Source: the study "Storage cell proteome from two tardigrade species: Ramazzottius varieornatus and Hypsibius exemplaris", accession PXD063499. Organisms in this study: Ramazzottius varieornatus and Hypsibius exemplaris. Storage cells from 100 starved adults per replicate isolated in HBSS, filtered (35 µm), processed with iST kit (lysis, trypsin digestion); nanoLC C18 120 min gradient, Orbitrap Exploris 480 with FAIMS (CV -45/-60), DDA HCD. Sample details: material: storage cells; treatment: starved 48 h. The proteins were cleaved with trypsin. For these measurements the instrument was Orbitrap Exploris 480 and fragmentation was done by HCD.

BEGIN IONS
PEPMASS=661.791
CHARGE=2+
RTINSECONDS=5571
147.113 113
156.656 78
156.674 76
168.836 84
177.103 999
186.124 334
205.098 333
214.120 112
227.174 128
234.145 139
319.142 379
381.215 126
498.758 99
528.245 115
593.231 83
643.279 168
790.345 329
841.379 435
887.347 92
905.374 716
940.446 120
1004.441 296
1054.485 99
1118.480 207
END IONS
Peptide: GFNVDFDM[Oxidation]FSK
Chance of being right: 0.99
Modified residues: oxidation on M8
Chemical formula: C60H83N13O19S
Calculated monoisotopic mass: 1321.5649 Da
Explained intensity: 89%
Cleavages seen: 9 of 10
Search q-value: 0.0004
Organism: Hypsibius exemplaris
Observed mass: 1321.567 Da
Order not shown by the fragments: G1-F2
Peak labels: 147.11 = y(1) | 234.15 = y(2) | 381.22 = y(3) | 528.25 = y(4) | 643.28 = y(5) | 790.35 = y(6) | 905.37 = y(7) | 1004.44 = y(8) | 1118.48 = y(9) | 205.10 = b(2) | 319.14 = b(3) | 841.38 = y(7)-CH4SO | 940.45 = y(8)-CH4SO | 1054.49 = y(9)-CH4SO | 177.10 = a(2) | 186.12 = int(NV-CO) | 214.12 = int(NV)